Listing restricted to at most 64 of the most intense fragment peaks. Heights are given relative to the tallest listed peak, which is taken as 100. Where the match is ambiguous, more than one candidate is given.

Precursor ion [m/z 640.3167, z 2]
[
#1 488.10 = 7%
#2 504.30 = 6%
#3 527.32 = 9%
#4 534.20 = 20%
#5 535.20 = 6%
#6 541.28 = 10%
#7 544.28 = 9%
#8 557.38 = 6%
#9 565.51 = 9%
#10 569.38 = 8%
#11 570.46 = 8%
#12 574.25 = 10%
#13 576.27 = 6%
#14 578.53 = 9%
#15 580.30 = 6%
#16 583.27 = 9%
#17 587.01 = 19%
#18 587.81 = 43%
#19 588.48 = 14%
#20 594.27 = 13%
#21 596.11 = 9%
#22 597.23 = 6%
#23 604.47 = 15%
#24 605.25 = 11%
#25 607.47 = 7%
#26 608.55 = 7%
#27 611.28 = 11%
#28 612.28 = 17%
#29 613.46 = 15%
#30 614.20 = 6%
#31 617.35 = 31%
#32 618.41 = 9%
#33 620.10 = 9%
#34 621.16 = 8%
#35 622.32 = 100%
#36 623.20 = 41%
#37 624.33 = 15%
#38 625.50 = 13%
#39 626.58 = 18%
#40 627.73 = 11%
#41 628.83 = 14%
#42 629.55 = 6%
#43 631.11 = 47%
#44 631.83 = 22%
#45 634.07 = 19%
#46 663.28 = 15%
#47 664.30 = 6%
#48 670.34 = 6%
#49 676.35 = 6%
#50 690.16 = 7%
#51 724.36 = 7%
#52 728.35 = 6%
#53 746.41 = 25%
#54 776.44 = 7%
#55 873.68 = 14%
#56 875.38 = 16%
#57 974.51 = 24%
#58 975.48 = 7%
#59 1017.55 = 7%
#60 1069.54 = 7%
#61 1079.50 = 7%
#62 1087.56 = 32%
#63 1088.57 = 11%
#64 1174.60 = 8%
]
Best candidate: SLSDTLEEVLSS
P(correct): 0.99
Chemical formula: C53H90N12O24
Monoisotopic mass: 1278.6191 Da
Share of listed intensity explained: 31%
Neutral mass: 1278.619 Da
Specificity: one end was not made by the enzyme
Stretches of unproven order: S1-L2, S3-T5
Assignments:
- 504.30: b5
- 534.20: y5
- 535.20: y5 isotope
- 617.35: b6
- 618.41: b6 isotope
- 631.11: prec-H2O(2+)
- 663.28: y6
- 664.30: y6 isotope
- 728.35: b7-H2O
- 746.41: b7
- 776.44: y7
- 875.38: b8
- 974.51: b9
- 975.48: b9 isotope
- 1069.54: b10-H2O
- 1079.50: y10
- 1087.56: b10
- 1088.57: b10 isotope

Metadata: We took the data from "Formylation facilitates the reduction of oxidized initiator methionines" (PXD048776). Sample source (organism): Escherichia coli. The sample: method: C18 nanoLC, Orbitrap Fusion Lumos, positive mode, DDA CID. The enzyme used for digestion was trypsin. MS2 fragmentation method: CID. Expect fragment mass errors of up to 0.5 m/z.